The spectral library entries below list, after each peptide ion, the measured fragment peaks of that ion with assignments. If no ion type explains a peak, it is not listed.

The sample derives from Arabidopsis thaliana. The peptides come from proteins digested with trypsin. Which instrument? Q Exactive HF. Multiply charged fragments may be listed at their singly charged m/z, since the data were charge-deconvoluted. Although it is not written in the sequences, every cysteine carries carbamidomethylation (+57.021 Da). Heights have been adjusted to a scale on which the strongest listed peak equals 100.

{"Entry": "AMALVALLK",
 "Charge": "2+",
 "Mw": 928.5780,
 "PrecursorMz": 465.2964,
 "mz": [72.08,84.08,86.10,104.05,129.10,130.09,147.11,157.13,175.09,185.13,203.08,260.20,274.12,284.20,298.21,355.23,373.28,397.28,444.32,543.39,656.47,727.51],
 "height": [48,10,61,11,12,12,32,12,100,9,59,20,18,15,3,16,15,5,13,21,22,58],
 "assignment": ["immonium V","immonium K-17","immonium L/I","immonium M","y1-18","y1-17","y1","int(AL-28)","a2","int(AL)","b2","y2","b3","int(ALV)","int(ALL)","int(ALVA)","y3","int(LVAL)","y4","y5","y6","y7"]}
Posterior probability: 99%

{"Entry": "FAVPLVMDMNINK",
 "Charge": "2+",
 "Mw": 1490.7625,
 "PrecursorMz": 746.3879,
 "mz": [120.08,129.10,130.09,147.11,171.11,183.15,191.12,197.13,211.14,219.11,261.16,310.21,318.18,488.28,556.28,602.30,619.32,734.35,865.39,947.44,964.46,1077.54,1157.57,1174.60,1273.66],
 "height": [28,8,3,6,3,25,21,3,29,66,10,14,8,6,9,4,10,10,26,8,34,13,4,100,5],
 "assignment": ["immonium F","y1-18","y1-17","y1","int(AV)","int(PL-28)","a2","int(VP)","int(PL)","b2","y2","int(VPL)","b3","y4","int(PLVMD)","y5-17","y5","y6","y7","y8-17","y8","y9","y10-17","y10","y11"]}
Posterior probability: 99%

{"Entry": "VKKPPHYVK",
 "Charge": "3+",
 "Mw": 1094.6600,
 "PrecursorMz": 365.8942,
 "mz": [84.08,101.11,110.07,129.10,130.09,136.08,147.11,226.16,228.17,246.18,257.20,322.18,332.17,332.87,344.22,409.24,417.24,425.75,426.24,490.29,498.81,546.30,594.30,643.36,740.41,868.50,979.57,1095.67],
 "height": [47,2,2,100,9,2,11,1,6,4,6,1,1,5,1,6,2,7,5,2,11,3,5,10,73,32,14,54],
 "assignment": ["immonium K-17","immonium K","immonium H","y1-18","y1-17","immonium Y","y1","int(KP)","b2","y2","int(KK)","y5(2+)","int(PPH)","y8(3+)","b6(2+)","y3","b7-17(2+)","b7(2+)","y7-17(2+)","y8-17(2+)","y8(2+)","y4","int(PPHYV)","y5","y6","y7","y8-17","p"]}
Posterior probability: 99%

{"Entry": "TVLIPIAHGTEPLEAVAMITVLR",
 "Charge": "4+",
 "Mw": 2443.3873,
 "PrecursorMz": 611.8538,
 "mz": [171.11,173.13,175.09,175.12,183.15,199.18,201.12,203.08,211.14,227.18,288.20,296.20,314.21,340.19,387.27,399.30,411.22,427.29,488.32,566.82,601.40,732.45,803.48,902.56,973.58,1102.62,1132.63,1229.67,1542.84,2018.10],
 "height": [7,72,4,14,5,15,48,5,5,8,7,4,70,9,13,6,8,18,64,5,58,93,100,12,12,5,11,14,17,12],
 "assignment": ["int(AV)","a2","int(AM-28)","y1","int(IP-28)","int(LI-28)","b2","int(AM)","int(IP)","int(LI)","y2","b3-18","b3","int(EPL)","y3","a4","int(PLEA)","b4","y4","b11(2+)","y5","y6","y7","b9","y9","y10","b11","b12","b15","y19"]}
Posterior probability: 99%

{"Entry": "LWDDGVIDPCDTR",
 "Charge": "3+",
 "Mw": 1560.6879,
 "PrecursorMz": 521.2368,
 "mz": [159.09,175.12,201.12,229.12,258.09,272.12,272.18,276.11,276.17,288.08,300.17,373.11,385.21,387.15,391.19,415.20,417.14,474.16,530.23,551.22,587.25,631.25,648.28,658.32,668.31,686.32,763.30,876.39],
 "height": [4,3,3,8,2,6,4,1,24,6,4,4,2,7,5,3,2,1,2,12,6,1,100,6,2,9,16,2],
 "assignment": ["immonium W","y1","int(ID-28)","int(ID)","int(PC)","int(DGV)","a2","y4(2+)","y2","int(DDG)","b2","int(DPC)","int(DGVI)","int(DDGV)","y3","b3","int(WDD)","int(WDDG)","b4","y4","b5","y5-17","y5","a6","b6-18","b6","y6","y7"]}
Posterior probability: 99%